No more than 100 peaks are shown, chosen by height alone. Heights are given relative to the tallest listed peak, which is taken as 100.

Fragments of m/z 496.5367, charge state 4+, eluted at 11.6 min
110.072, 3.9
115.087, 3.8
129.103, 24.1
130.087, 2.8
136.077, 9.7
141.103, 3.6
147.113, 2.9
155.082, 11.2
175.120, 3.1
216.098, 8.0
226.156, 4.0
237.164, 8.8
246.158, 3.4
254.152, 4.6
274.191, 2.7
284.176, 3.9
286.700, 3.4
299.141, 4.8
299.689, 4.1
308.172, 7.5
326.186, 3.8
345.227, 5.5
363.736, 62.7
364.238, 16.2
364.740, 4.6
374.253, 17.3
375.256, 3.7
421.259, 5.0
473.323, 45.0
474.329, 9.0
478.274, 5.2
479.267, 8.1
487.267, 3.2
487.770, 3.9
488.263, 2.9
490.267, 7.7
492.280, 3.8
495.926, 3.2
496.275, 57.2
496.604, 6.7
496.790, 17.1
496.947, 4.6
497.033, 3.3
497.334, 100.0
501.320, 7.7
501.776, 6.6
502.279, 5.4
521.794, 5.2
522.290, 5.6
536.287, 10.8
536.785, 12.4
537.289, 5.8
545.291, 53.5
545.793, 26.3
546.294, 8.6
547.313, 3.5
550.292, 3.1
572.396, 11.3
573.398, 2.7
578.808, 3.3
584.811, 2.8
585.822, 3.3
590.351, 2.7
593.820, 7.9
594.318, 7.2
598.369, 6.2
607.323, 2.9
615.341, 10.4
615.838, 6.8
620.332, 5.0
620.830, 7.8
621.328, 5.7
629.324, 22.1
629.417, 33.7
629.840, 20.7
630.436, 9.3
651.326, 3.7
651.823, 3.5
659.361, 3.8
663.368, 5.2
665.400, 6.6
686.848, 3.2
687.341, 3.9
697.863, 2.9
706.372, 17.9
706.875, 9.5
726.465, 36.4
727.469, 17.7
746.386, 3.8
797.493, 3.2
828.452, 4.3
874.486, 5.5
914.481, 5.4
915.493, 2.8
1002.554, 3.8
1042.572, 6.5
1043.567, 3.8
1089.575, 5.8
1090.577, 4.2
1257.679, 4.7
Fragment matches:
mz,ion
129.10,y1-H2O
130.09,y1-NH3
136.08,imm. Y
147.11,y1
155.08,int. PG
216.10,b2
237.16,y4 2+
254.15,int. PGV
286.70,y5 2+
326.19,b3-H2O
363.74,y7 2+
364.24,y7 2+ isotope
364.74,y7 2+ 2nd isotope
374.25,y3
375.26,y3 isotope
473.32,y4
474.33,y4 isotope
492.28,prec-NH3 4+
501.78,b8 2+
502.28,b8 2+ isotope
536.29,b9-H2O 2+
536.79,b9-NH3 2+
537.29,b9-NH3 2+ isotope
545.29,b9 2+
545.79,b9 2+ isotope
546.29,b9 2+ 2nd isotope
547.31,y15 3+
572.40,y5
573.40,y5 isotope
584.81,b10-H2O 2+
593.82,b10 2+
594.32,b10 2+ isotope
620.33,b11-H2O 2+
620.83,b11-NH3 2+
621.33,b11-NH3 2+ isotope
629.32,b11 2+
629.42,y6
663.37,b5
697.86,b13-NH3 2+
706.37,b13 2+
706.88,b13 2+ isotope
726.47,y7
727.47,y7 isotope
797.49,y8
1002.55,b8
1089.58,b9
1090.58,b9 isotope
1257.68,b11
Match: TNKYRPIESPAPGVVARK (0.99)
Modified residues: none
Elemental formula: C88H147N27O25
Calculated mass: 1982.1061 Da
Precursor error: +5.8 ppm
Share of listed intensity explained: 58%
Bonds covered: 12 of 17
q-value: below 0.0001
Protein match: ATP synthase subunit alpha (atpA, A0A8S0W1Q7)
Residues: 128-145
Organism: Acididesulfobacillus acetoxydans
Measured neutral mass: 1982.118 Da
Stretches of unproven order: T1-N2, Y4-R5, P6-E8, A16-R17

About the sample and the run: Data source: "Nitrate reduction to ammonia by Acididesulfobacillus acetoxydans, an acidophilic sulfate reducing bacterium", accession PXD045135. The sample was obtained from Acididesulfobacillus acetoxydans. Conditions of this sample: strain: DSM 29876; material: cells; medium: anoxic basal medium with glycerol and yeast extract; time: mid-exponential phase; treatment: sulfate as electron acceptor (20 mM sulfate). The protease here was trypsin. Acquisition: HCD on Orbitrap Exploris 480.